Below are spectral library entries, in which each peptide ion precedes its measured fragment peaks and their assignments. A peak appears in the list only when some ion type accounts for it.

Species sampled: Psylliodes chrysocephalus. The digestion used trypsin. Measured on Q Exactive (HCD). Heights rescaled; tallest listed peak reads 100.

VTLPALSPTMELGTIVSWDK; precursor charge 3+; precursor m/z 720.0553
169.0975 21 internal-PA
173.1284 14 a2
183.1129 36 b2-H2O
187.1439 10 internal-TL-CO
201.1235 25 b2
215.1390 9 internal-TL
261.0912 14 internal-ME
262.1396 23 y2
282.1815 28 internal-LPA
296.1965 48 b3-H2O
369.2139 26 internal-PALS
448.2187 31 y3
459.1898 16 internal-PTME
482.2977 13 b5
535.2507 64 y4
577.3713 15 b6-H2O
595.3828 18 b6
634.3201 65 y5
664.4056 12 b7-H2O
682.4182 10 b7
729.8702 10 y13-H2O^2
738.8705 10 y13^2
747.4036 28 y6
848.4527 22 y7
887.4608 21 y8-H2O
905.4727 100 y8
913.9802 12 y17-H2O^2
1000.5464 11 y9-H2O
1018.5588 29 y9
1129.5897 10 y10-H2O
1140.5931 12 b11
1147.6063 15 y10
1458.7374 11 y13-H2O
1476.7391 12 y13
Assignment confidence: almost certain, 99%

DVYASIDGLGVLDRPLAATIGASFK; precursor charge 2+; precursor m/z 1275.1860
378.1658 24 b3
381.2130 27 y3
449.2034 18 b4
509.2715 38 y5
786.4050 32 b15^2
893.5157 100 y18^2
1168.1405 17 y23^2
1231.7148 33 y12
1266.1792 29 p-H2O^2
1615.9163 23 y16
1901.0502 19 y19
Assignment confidence: almost certain, 99%

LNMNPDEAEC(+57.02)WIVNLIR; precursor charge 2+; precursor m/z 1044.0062
175.1190 24 y1
228.1343 72 b2
246.0903 20 internal-NM
288.2035 11 y2
342.1285 11 internal-PDE
359.1731 16 b3
473.2186 22 b4
515.3310 30 y4
614.4001 31 y5
727.4875 17 y6
807.9017 30 y13^2
913.5724 16 y7
1073.5970 29 y8
1202.6365 31 y9
1273.6685 36 y10
1402.7192 16 y11
1517.7325 12 y12
1614.7936 100 y13
1728.8469 15 y14
Assignment confidence: almost certain, 99%

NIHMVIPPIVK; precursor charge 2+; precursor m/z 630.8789
110.0717 57 imm. H
129.1024 55 y1-H2O
130.0863 28 y1-NH3
147.1127 53 y1
200.1394 39 a2
246.1809 38 y2
347.1822 32 b3-H2O
365.1926 57 b3
403.2230 47 b7^2
496.2334 29 b4
517.3153 80 y9^2
553.3709 100 y5
595.3019 32 b5
666.4551 21 y6
708.3856 39 b6
765.5243 26 y7
896.5649 35 y8
Assignment confidence: almost certain, 99%